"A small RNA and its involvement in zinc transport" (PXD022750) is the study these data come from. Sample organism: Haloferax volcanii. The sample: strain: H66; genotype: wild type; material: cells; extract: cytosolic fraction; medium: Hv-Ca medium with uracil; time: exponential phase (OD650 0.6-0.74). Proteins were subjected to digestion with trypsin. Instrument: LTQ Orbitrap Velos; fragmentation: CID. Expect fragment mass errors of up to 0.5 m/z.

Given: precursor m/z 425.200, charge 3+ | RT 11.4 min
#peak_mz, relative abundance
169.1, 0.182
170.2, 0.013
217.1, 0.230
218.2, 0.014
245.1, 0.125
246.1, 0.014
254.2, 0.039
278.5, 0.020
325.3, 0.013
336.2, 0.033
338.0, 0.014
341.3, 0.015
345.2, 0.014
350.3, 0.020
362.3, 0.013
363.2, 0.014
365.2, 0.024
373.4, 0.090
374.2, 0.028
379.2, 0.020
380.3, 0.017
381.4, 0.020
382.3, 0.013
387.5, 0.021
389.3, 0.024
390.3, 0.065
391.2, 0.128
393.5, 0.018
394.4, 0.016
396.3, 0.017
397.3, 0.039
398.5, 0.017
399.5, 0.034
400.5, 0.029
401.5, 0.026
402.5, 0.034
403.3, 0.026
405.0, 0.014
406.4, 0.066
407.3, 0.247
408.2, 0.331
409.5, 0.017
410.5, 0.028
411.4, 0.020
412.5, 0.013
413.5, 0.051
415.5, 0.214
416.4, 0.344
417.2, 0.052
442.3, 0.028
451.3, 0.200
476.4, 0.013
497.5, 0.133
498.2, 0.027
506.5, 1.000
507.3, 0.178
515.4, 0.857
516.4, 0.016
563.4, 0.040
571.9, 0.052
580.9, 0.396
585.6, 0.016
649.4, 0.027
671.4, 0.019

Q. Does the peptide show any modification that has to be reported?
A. No modification to report.

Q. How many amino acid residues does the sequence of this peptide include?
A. 11 residues long.

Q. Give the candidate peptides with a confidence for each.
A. LMQTEDNTGHK, 0.99

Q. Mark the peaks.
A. 217.1 -> a2, 245.1 -> b2, 336.2 -> y6^2+, 373.4 -> b3, 374.2 -> b3 13C, 416.4 -> b7^2+, 451.3 -> y8^2+, 515.4 -> y9^2+, 580.9 -> y10^2+

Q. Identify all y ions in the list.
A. y6, y8, y9 and y10.